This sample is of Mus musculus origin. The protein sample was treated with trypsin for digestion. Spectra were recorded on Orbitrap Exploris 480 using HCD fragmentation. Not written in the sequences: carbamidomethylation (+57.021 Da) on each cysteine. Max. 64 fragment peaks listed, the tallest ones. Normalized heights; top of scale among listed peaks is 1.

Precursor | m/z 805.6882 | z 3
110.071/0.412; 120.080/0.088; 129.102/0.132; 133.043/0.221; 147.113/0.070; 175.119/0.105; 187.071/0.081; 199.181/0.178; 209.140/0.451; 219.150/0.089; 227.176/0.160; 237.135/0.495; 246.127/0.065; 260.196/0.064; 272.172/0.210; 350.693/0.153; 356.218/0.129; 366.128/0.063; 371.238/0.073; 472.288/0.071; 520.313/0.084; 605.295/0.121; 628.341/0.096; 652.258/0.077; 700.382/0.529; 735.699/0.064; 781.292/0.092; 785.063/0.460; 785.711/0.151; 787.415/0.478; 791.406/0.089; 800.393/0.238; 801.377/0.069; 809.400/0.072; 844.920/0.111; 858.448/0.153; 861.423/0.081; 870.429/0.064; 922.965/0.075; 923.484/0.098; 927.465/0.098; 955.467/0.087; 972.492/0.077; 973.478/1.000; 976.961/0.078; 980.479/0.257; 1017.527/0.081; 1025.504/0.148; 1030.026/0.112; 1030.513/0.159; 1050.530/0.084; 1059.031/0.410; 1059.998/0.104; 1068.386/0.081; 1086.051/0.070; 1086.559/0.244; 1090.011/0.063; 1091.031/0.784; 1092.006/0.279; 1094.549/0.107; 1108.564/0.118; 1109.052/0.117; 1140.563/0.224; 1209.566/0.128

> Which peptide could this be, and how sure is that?
1. VFCNMETGETCIN[Deamidated]ASPMTVPR, 98%

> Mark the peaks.
| m/z | ion |
|---|---|
| 120.080 | F immonium |
| 133.043 | C(cam) immonium |
| 175.119 | y1 |
| 219.150 | a2 |
| 272.172 | y2 |
| 350.693 | y6++ |
| 371.238 | y3 |
| 472.288 | y4 |
| 652.258 | b5 |
| 700.382 | y6 |
| 781.292 | b6 |
| 787.415 | y7 |
| 858.448 | y8 |
| 955.467 | y9-H2O |
| 973.478 | y9 |
| 1086.559 | y10 |

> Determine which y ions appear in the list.
y1, y2, y3, y4, y6, y7, y8, y9 and y10.